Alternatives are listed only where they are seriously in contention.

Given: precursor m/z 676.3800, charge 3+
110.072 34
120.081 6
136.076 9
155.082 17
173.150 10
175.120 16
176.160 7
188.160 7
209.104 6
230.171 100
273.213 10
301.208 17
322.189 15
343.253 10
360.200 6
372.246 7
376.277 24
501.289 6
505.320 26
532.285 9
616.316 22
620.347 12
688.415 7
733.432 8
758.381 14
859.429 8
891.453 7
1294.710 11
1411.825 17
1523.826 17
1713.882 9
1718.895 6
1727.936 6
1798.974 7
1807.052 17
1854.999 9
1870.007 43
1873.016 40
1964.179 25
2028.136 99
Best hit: (+229.16)-AAEDSYAK(+229.16)IDEK(+229.16) - 99%
Formula: C81[13C]12H150N17[15N]3O29
Precursor error: -0.5 ppm
Protein match: Kinetochore protein Nuf2 (NUF2, Q9BZD4)
Protein positions: 440-451
Protein's organism: Homo sapiens
Labelled peaks: 230.171 = cleaved tag; 505.320 = y_2; 376.277 = y_1; 616.316 = b_4; 1411.825 = y_8; 301.208 = b_1; 620.347 = y_3; 1294.710 = b_8; 273.213 = a_1; 136.076 = Imm-Y; 733.432 = y_4; 372.246 = b_2; 501.289 = b_3

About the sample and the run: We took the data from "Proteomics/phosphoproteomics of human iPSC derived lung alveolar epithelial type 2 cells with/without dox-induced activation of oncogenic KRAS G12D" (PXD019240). Species of origin: Homo sapiens. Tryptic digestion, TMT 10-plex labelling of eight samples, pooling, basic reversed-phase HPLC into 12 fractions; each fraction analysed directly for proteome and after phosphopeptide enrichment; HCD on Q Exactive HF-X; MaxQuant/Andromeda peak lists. The sample: strain: iPSC line with NKX2-1 GFP and SFTPC tdTomato reporters; material: iPSC-derived alveolar epithelial type 2 cells; genotype: doxycycline-inducible KRAS G12D in AAVS1; extract: whole proteome; tmt mix: doxycycline vs vehicle. Proteolytic enzyme: trypsin. Mass spectrometer used: Q Exactive HF-X. Peaks come from MaxQuant's processed lists, in which most multiply charged fragments are given as 1+.